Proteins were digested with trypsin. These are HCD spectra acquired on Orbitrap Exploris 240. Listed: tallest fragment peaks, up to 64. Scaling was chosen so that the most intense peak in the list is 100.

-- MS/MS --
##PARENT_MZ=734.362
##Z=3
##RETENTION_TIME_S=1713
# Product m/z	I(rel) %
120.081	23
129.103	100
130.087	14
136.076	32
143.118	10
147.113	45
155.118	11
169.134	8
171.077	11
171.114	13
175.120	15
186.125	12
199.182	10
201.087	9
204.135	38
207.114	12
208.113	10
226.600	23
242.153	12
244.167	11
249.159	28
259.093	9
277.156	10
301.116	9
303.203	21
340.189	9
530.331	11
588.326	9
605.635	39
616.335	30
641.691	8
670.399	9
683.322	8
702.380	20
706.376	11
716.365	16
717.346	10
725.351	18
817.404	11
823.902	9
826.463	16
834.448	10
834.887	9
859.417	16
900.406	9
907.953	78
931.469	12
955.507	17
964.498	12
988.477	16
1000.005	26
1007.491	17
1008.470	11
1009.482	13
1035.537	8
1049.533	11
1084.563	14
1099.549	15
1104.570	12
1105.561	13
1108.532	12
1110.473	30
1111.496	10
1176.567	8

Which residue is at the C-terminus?
Lysine, symbol K.

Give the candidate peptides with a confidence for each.
KLSESAPLEEEGNDGN[+0.9840]GAVVGK - highly likely, 95%

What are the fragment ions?
147.113 [y1], 204.135 [y2], 303.203 [y3], 530.331 [y6], 702.380 [y8], 817.404 [y9], 988.477 [y11], 616.335 [b6], 826.463 [b8], 955.507 [b9], 1084.563 [b10], 900.406 [b18^2], 129.103 [y1-18], 130.087 [y1-17], 186.125 [y2-18], 301.116 [int. EGN], 340.189 [int. PLE]

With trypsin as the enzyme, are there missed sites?
1, namely after K1.

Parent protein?
Fructokinase-like 2, chloroplastic (FLN2, F4I0K2), residues 50 to 71 (not unique: other genes encoding it, 2).

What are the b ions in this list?
b6, b8, b9, b10 and b18.

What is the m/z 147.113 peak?
m/z 147.113, ion y1, the last residue (K), charge 1+.